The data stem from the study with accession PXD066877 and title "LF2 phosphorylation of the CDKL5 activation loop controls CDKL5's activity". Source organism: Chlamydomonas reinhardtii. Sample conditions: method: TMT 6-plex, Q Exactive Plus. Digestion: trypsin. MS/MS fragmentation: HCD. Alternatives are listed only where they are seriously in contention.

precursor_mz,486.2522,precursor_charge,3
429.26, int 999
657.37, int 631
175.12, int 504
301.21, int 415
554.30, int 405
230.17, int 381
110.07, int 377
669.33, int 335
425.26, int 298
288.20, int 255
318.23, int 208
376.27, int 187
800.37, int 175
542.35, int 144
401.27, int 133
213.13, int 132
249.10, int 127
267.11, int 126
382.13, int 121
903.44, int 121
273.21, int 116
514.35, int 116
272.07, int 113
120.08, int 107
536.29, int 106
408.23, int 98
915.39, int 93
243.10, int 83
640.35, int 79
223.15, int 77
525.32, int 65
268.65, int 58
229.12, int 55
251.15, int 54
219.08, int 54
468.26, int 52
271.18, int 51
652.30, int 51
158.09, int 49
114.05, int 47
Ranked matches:
* [TMT6plex]-AQLDMDEHIR (99%)
PTMs: a TMT 6/10/11-plex tag on the N-terminus
Error: +0.3 ppm
Share of listed intensity explained: 89%
Bonds covered: 9 of 9
Organism: Chlamydomonas reinhardtii
Measured neutral mass: 1455.735 Da
Order taken from the database: none
Peaks accounted for: 175.12 -> y1, 288.20 -> y2, 425.26 -> y3, 213.13 -> y3 2+, 554.30 -> y4, 669.33 -> y5, 800.37 -> y6, 915.39 -> y7, 301.21 -> b1, 429.26 -> b2, 542.35 -> b3, 657.37 -> b4, 903.44 -> b6, 158.09 -> y1-NH3, 271.18 -> y2-NH3, 408.23 -> y3-NH3, 536.29 -> y4-H2O, 268.65 -> y4-H2O 2+, 652.30 -> y5-NH3, 525.32 -> b3-NH3, 640.35 -> b4-NH3, 273.21 -> a1, 401.27 -> a2, 514.35 -> a3, 223.15 -> internal HI-CO, 229.12 -> internal LD, 249.10 -> internal EH-H2O, 251.15 -> internal HI, 267.11 -> internal EH, 382.13 -> internal DEH, 110.07 -> Imm-H, 230.17 -> cleaved tag